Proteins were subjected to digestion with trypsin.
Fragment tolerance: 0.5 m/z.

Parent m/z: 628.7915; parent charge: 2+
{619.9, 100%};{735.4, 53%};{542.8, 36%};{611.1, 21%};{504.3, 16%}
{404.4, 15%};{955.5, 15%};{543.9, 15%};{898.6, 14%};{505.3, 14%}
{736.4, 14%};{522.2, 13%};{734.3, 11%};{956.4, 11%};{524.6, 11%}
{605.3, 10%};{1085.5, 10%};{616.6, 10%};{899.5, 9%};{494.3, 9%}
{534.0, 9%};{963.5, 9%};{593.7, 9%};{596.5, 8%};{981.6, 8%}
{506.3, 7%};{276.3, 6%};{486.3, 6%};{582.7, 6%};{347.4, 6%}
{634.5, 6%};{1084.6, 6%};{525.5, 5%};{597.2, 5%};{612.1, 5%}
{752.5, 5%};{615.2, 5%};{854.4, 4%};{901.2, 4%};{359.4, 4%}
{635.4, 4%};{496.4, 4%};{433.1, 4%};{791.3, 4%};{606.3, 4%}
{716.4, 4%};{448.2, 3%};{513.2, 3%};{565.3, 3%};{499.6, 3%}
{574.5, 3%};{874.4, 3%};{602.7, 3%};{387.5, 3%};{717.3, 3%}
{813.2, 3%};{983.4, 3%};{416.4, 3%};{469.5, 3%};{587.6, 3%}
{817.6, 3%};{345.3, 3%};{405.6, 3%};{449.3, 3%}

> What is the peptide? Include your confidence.
ATEGYTETGATR [very high]

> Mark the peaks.
276.3 (y2) | 347.4 (y3) | 404.4 (y4) | 405.6 (y4+i) | 494.3 (a5) | 504.3 (b5-18) | 522.2 (b5) | 534.0 (y10-18^2) | 542.8 (y10^2) | 593.7 (y11^2) | 605.3 (b6-18) | 606.3 (b6-18+i) | 619.9 (precursor-18^2) | 634.5 (y6) | 734.3 (b7-18) | 735.4 (y7) | 736.4 (y7+i) | 752.5 (b7) | 898.6 (y8) | 899.5 (y8+i) | 955.5 (y9) | 956.4 (y9+i) | 963.5 (b10-18) | 981.6 (b10) | 1084.6 (y10)

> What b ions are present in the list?
b5, b7 and b10.

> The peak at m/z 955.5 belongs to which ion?
The signal at m/z 955.5 is annotated y9: the last 9 residues (GYTETGATR), charge 1+.

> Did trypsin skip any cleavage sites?
None present.

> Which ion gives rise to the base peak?
Peak m/z 619.9 -> precursor-18^2: the whole peptide after loss of water.